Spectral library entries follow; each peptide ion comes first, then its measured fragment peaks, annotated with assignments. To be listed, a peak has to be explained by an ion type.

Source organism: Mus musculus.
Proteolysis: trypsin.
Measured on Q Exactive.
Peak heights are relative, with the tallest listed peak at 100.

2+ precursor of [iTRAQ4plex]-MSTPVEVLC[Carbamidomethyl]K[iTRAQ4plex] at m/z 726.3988
m/z 133.043 (I=9) = imm C(cam)
m/z 145.108 (I=73) = tag ion
m/z 169.134 (I=20) = int PV-CO
m/z 197.128 (I=17) = int PV
m/z 248.155 (I=19) = a1
m/z 276.150 (I=30) = b1
m/z 291.214 (I=96) = y1
m/z 326.171 (I=49) = int PVE
m/z 363.182 (I=16) = b2
m/z 425.239 (I=27) = int PVEV
m/z 434.216 (I=41) = y2-NH3
m/z 436.234 (I=20) = a3
m/z 446.219 (I=45) = b3-H2O
m/z 451.245 (I=100) = y2
m/z 464.229 (I=33) = b3
m/z 547.300 (I=19) = y3-NH3
m/z 564.329 (I=73) = y3
m/z 660.352 (I=11) = b5
m/z 663.395 (I=45) = y4
m/z 774.431 (I=7) = y5-H2O
m/z 789.392 (I=24) = b6
m/z 792.443 (I=25) = y5
m/z 891.508 (I=8) = y6
m/z 988.563 (I=71) = y7
m/z 1176.642 (I=16) = y9
Confidence: very strong, 99%